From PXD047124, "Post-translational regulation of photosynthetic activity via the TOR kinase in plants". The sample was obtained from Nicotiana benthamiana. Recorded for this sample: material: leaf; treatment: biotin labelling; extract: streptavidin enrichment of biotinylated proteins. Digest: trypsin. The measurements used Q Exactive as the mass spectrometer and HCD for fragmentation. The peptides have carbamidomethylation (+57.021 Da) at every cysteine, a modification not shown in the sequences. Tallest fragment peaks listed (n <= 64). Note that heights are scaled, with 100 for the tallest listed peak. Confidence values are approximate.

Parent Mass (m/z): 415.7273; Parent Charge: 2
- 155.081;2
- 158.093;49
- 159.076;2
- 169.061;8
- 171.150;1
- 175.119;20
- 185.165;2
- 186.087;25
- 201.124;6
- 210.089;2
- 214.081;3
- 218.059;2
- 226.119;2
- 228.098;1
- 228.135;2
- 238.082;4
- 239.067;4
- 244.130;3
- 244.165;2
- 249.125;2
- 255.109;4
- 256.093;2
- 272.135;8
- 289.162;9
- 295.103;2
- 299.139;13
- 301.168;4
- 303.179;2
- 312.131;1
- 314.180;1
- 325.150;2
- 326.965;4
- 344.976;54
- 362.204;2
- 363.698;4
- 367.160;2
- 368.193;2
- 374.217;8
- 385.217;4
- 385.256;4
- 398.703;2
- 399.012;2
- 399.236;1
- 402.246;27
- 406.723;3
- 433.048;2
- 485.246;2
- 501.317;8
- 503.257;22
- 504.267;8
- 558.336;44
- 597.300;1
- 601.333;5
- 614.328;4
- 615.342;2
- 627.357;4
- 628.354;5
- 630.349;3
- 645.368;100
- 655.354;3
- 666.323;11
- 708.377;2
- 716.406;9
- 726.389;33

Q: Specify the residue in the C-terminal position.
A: R, that is, arginine.

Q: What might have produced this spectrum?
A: NASGVINR, 0.99

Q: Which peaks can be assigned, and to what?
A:
158.093,a2+
159.076,AS internal
169.061,b2-NH3+
175.119,y1+
186.087,b2+
226.119,SGV-H2O internal
228.135,IN internal
244.130,SGV internal
255.109,b3-H2O+
256.093,b3-NH3+
272.135,y2-NH3+
289.162,y2+
312.131,b4-H2O+
314.180,y6-H2O++
385.217,y3-NH3+
402.246,y3+
406.723,parent-H2O++
501.317,y4+
558.336,y5+
627.357,y6-H2O+
645.368,y6+
716.406,y7+